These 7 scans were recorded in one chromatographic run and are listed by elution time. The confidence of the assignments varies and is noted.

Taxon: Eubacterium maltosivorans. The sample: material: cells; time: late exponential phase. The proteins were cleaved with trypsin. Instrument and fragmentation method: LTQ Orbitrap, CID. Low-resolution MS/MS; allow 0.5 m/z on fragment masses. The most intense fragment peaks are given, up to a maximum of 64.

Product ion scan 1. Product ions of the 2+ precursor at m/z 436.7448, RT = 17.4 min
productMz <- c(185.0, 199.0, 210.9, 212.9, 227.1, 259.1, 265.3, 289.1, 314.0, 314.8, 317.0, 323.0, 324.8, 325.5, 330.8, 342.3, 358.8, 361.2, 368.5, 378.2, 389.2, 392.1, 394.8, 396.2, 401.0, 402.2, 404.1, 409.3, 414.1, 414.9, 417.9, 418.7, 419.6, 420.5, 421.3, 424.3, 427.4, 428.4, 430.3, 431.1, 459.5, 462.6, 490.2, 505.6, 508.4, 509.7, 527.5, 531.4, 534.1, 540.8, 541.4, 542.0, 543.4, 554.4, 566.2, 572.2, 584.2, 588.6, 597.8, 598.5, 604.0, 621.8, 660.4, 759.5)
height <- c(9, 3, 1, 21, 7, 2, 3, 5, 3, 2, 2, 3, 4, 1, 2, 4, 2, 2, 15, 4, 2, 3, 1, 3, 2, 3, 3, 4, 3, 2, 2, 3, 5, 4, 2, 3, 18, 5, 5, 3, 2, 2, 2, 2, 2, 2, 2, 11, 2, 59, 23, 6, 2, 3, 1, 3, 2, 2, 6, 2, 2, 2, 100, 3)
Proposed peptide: IVEELNR
Certainty: almost certain
Alternative assignments: n/a
Fragment matches: 289.1: y2 | 402.2: y3 | 531.4: y4 | 660.4: y5 | 759.5: y6 | 212.9: b2 | 342.3: b3 | 185.0: a2

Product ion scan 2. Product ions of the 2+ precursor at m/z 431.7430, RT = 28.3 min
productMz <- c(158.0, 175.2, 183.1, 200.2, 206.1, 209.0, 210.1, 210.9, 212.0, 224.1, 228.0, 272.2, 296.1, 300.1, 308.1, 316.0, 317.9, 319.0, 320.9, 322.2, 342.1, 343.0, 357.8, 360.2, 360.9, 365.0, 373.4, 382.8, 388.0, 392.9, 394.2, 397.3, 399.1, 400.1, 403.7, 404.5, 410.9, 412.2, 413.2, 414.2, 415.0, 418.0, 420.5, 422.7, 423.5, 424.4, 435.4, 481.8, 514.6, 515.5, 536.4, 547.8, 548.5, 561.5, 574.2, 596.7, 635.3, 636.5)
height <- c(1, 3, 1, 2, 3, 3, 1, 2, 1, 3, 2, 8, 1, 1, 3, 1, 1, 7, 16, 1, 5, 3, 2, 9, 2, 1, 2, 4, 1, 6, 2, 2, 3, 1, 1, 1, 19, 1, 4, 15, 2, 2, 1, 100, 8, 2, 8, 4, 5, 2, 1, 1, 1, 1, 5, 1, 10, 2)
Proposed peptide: QVSIYPR
Certainty: highly likely
Alternative assignments: n/a
Fragment matches: 175.2: y1 | 272.2: y2 | 435.4: y3 | 635.3: y5 | 200.2: a2 | 422.7: precursor-18(2+) | 636.5: y5 isotope

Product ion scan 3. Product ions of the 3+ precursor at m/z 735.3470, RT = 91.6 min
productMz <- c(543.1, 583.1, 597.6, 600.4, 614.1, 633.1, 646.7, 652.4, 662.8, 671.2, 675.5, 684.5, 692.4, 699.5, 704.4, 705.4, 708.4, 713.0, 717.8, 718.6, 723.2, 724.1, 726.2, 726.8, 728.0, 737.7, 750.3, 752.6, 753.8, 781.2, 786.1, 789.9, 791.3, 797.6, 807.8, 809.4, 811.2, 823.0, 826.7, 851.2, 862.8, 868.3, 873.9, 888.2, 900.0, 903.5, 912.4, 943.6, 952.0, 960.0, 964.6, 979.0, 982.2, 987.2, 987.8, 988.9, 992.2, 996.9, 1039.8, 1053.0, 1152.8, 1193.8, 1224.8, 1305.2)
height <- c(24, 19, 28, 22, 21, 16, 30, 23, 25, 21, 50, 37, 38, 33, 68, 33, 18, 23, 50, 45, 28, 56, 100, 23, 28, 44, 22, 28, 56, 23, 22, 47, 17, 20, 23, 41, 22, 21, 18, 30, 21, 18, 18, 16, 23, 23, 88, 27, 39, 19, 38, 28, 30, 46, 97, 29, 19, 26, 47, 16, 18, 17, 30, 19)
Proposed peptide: VMYENIKEDAVDLC(+71.04)YEAK
Certainty: highly likely
Alternative assignments: n/a
Fragment matches: 684.5: y5 | 797.6: y6 | 912.4: y7 | 728.0: y12(2+) | 987.8: y16(2+) | 1053.0: y17(2+) | 750.3: b6 | 597.6: b10(2+) | 646.7: b11(2+) | 704.4: b12(2+)

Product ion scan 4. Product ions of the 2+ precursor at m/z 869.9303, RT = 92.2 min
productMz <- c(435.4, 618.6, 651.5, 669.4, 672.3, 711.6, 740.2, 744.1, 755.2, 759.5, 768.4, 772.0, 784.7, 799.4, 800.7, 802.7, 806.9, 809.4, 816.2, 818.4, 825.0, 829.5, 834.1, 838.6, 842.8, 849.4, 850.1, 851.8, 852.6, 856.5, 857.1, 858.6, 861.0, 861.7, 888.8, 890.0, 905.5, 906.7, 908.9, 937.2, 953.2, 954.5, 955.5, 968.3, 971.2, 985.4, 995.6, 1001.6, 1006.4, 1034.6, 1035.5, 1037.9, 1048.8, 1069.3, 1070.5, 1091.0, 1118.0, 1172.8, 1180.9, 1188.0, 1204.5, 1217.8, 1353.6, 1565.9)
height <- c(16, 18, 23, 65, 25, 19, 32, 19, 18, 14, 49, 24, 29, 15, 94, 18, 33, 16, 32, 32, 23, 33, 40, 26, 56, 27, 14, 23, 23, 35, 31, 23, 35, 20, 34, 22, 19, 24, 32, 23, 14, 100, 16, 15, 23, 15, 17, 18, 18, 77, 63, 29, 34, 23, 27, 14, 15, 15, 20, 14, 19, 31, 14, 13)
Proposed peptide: NVTEDLIWVGANDHR
Certainty: highly likely
Alternative assignments: n/a
Fragment matches: 669.4: y6 | 768.4: y7 | 954.5: y8 | 672.3: b6 | 1070.5: b9 | 861.0: precursor-18(2+) | 955.5: y8 isotope

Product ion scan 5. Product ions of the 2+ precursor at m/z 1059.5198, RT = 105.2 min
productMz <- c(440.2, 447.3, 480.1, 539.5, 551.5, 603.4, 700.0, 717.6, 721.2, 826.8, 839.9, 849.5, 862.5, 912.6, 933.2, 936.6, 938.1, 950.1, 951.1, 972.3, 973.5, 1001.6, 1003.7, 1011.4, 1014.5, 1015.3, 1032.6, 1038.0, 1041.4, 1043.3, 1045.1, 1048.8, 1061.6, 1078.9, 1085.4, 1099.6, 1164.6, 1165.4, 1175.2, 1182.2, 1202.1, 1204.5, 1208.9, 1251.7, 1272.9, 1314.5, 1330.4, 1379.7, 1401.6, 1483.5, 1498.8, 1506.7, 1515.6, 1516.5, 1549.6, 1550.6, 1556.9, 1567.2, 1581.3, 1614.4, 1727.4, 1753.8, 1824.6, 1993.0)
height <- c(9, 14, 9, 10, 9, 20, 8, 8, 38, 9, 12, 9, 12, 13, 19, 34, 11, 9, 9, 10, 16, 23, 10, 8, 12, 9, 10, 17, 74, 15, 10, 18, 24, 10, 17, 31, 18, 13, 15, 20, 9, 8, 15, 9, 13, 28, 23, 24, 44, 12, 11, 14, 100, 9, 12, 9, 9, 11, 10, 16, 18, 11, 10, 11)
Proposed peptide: TAAM(+15.99)LVNSGSAYSQGLADAFK
Certainty: almost certain
Alternative assignments: n/a
Fragment matches: 480.1: y4 | 721.2: y7 | 849.5: y8 | 936.6: y9 | 1099.6: y10 | 1314.5: y13 | 1401.6: y14 | 1515.6: y15 | 938.1: y18(2+) | 973.5: y19(2+) | 603.4: b6 | 717.6: b7 | 1753.8: b18 | 1824.6: b19 | 1549.6: b16-18 | 1516.5: y15 isotope

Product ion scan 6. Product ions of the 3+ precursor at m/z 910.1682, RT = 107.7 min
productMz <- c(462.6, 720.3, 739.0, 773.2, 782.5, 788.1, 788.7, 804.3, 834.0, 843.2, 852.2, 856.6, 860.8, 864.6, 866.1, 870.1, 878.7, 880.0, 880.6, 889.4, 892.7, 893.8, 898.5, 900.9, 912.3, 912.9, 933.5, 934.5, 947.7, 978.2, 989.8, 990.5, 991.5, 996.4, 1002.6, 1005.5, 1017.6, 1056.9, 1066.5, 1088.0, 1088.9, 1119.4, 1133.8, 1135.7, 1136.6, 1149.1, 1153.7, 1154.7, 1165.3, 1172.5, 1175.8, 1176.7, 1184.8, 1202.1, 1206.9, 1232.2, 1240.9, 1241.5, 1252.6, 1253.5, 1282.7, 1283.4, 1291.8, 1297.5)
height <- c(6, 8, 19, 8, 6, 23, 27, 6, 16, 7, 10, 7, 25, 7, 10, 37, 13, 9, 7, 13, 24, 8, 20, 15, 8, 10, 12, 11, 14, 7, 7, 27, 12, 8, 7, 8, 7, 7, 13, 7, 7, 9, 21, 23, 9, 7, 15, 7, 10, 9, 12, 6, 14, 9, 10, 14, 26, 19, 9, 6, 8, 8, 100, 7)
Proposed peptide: KVVISAPAGNDLPTIVYGVNEETLTK
Certainty: almost certain
Alternative assignments: n/a
Fragment matches: 720.3: y6 | 933.5: y8 | 990.5: y9 | 1153.7: y10 | 1252.6: y11 | 782.5: y14(2+) | 1017.6: y19(2+) | 1066.5: y20(2+) | 1202.1: y23(2+) | 739.0: b15(2+) | 788.7: b16(2+) | 870.1: b17(2+) | 898.5: b18(2+) | 1005.5: b20(2+) | 1184.8: b23(2+) | 1241.5: b24(2+) | 1291.8: b25(2+) | 1175.8: b23-18(2+) | 1232.2: b24-18(2+) | 1282.7: b25-18(2+) | 991.5: y9 isotope | 1154.7: y10 isotope | 1253.5: y11 isotope

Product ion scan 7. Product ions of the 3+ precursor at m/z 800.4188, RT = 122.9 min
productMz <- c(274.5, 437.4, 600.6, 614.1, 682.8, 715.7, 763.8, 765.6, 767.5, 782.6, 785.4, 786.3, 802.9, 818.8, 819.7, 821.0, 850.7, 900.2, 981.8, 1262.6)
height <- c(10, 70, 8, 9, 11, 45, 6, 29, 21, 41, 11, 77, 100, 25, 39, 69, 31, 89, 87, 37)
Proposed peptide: TQYNAPISAALVAEAAEVYYVR
Certainty: about even
Alternative assignments: n/a
Fragment matches: 274.5: y2 | 437.4: y3 | 600.6: y4 | 715.7: b14(2+) | 786.3: b16(2+)